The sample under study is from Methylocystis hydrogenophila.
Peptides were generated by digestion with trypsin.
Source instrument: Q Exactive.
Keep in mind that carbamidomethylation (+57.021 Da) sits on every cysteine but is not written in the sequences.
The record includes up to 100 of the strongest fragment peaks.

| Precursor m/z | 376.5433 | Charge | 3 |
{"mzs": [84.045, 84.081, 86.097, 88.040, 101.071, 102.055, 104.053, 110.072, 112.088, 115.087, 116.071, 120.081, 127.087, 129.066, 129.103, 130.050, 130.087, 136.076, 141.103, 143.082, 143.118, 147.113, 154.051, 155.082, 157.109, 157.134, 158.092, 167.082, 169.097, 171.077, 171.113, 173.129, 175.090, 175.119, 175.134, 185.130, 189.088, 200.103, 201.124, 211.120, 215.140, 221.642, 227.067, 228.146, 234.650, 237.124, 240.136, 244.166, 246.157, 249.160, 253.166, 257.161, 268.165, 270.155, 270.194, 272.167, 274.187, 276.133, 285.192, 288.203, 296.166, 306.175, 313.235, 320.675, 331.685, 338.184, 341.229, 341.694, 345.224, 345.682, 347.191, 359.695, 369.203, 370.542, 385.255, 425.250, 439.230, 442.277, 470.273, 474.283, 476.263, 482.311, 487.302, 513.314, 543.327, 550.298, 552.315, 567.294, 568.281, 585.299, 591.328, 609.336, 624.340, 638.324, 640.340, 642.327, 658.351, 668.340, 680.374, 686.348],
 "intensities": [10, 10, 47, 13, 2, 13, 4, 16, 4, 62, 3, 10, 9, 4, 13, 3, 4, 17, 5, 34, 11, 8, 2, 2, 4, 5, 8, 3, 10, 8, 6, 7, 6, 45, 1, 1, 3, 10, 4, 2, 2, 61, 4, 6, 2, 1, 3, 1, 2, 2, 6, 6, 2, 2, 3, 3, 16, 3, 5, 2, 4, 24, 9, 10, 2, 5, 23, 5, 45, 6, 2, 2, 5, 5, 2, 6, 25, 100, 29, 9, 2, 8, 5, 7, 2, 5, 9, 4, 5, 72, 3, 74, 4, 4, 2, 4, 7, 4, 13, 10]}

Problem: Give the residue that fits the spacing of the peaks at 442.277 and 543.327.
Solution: A gap of 101.050 fits threonine (T), residue mass 101.048.

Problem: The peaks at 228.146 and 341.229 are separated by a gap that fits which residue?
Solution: Observed 113.083, residue mass 113.084, matched to leucine or isoleucine (L/I).

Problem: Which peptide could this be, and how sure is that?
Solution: RALEDTPAVR, 0.99

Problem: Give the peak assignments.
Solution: 442.277 y4, 585.299 b5, 221.642 y4²⁺, 86.097 immonium L/I, 345.224 y3, 175.119 y1, 470.273 b4, 341.229 b3, 274.187 y2, 102.055 immonium E, 88.040 immonium D, 143.118 internal AV-CO, 84.045 immonium E-H2O, 320.675 y6-H2O²⁺, 686.348 b6, 169.097 internal PA, 313.235 a3, 158.092 y1-NH3, 658.351 y6, 228.146 b2, 425.250 y4-NH3, 257.161 y2-NH3, 171.113 internal AV, 370.542 parent-H2O³⁺, 157.134 internal AL-CO, 141.103 internal PA-CO, 112.088 immonium R-NH3, 157.109 y1-H2O, 567.294 b5-H2O, 668.340 b6-H2O, 272.167 y5²⁺, 268.165 internal PAV, 211.120 b2-NH3, 543.327 y5, 640.340 y6-H2O, 185.130 internal AL

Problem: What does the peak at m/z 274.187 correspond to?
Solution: m/z 274.187: y2, the last 2 residues (VR), charge 1+.